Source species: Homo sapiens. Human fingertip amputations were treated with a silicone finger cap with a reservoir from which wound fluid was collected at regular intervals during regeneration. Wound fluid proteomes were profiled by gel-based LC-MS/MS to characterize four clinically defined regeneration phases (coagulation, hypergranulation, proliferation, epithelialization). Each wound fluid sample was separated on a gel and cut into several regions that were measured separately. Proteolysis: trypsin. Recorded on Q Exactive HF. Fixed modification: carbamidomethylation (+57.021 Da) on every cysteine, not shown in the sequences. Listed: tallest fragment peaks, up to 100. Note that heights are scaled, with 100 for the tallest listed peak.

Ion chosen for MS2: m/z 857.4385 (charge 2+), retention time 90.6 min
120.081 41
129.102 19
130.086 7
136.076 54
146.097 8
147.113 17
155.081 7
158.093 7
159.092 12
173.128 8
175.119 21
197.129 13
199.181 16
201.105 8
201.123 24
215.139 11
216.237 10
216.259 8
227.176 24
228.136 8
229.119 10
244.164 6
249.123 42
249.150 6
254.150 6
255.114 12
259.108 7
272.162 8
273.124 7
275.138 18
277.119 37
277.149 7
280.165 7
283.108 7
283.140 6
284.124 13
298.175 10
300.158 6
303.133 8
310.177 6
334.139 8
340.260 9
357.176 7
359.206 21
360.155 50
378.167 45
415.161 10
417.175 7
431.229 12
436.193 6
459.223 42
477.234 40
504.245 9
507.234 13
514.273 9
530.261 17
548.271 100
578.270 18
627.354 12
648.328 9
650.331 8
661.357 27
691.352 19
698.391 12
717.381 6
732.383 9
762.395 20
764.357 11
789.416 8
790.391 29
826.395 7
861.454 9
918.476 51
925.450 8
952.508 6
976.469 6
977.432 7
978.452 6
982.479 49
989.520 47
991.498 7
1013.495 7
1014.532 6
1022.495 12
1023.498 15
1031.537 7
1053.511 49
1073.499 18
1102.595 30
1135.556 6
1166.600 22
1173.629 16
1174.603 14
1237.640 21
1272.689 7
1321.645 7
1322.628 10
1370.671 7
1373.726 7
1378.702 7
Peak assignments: 136.076 = immonium Y, 158.093 = y1-NH3+, 173.128 = int TV-CO, 175.119 = y1+, 201.123 = int TV, 249.123 = a2+, 254.150 = int TVA-H2O, 259.108 = b2-H2O+, 272.162 = int TVA, 277.119 = b2+, 360.155 = b3-H2O+, 378.167 = b3+, 459.223 = b4-H2O+, 477.234 = b4+, 507.234 = y4+, 514.273 = y5-CH4SO+, 530.261 = b5-H2O+, 548.271 = b5+, 578.270 = y5+, 627.354 = y6-CH4SO+, 661.357 = b6+, 691.352 = y6+, 698.391 = y7-CH4SO+, 732.383 = b7+, 762.395 = y7+, 789.416 = b8+, 861.454 = y8-CH4SO+, 918.476 = y9-CH4SO+, 925.450 = y8+, 982.479 = y9+, 989.520 = y10-CH4SO+, 1053.511 = y10+, 1102.595 = y11-CH4SO+, 1166.600 = y11+, 1237.640 = y12+
Proposed peptide: [+26.0157]-SYTVAIAGYALAQM[+15.9949]GR
Estimated confidence: good, 90%
Lower-ranked matches: -
Precursor error: +4.0 ppm
Matched intensity: 58%
Cleavages seen: 12 of 15
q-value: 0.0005
Protein: Complement C3 (C3, P01024)
Organism: Homo sapiens
Precursor neutral mass: 1712.862 Da